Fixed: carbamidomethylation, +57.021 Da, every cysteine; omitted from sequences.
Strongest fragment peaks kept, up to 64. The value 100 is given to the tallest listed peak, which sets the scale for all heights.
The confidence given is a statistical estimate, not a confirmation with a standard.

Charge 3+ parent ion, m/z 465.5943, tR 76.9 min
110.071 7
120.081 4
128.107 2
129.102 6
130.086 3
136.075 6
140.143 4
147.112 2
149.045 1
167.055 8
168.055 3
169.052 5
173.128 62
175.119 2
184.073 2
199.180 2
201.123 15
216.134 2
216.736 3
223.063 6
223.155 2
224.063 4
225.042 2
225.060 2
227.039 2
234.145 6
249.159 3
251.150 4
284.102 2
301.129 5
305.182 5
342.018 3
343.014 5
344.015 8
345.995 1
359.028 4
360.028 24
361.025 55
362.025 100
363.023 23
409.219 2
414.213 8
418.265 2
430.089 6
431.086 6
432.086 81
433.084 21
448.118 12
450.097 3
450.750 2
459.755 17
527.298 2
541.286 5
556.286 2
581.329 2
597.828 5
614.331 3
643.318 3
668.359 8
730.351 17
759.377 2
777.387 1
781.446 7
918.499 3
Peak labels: 147.112 [y1]; 234.145 [y2]; 305.182 [y3]; 418.265 [y4]; 581.329 [y5]; 668.359 [y6]; 781.446 [y7]; 918.499 [y8]; 459.755 [y8++]; 541.286 [y9++]; 597.828 [y10++]; 201.123 [b2]; 614.331 [b5]; 129.102 [y1-H2O]; 130.086 [y1-NH3]; 216.134 [y2-H2O]; 450.750 [y8-H2O++]; 173.128 [a2]; 414.213 [int LYH]; 527.298 [int LLYH]; 110.071 [immonium H]; 136.075 [immonium Y]
Top hit: SLLYHLSYIASK - 99%
Mods: none | Elemental formula: C66H103N15O18 | Bonds covered: 10 of 11 | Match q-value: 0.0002 | Organism: Phaffia rhodozyma | Observed mass: 1393.761 Da | Order not fixed by the main ion series: S1-L2
Probably mixed in: SLSSFFSR [z=2] - 175.119 [y1]; 409.219 [y3]; 556.286 [y4]; 643.318 [y5]; 730.351 [y6]

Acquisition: Sample: Phaffia rhodozyma. Sample details: strain: CBS 6938; genotype: wild type; material: cells; time: 12 h culture; extract: K-ε-GG ubiquitin remnant peptide enrichment. Enzyme: trypsin. Instrument: Q Exactive HF-X; fragmentation: HCD.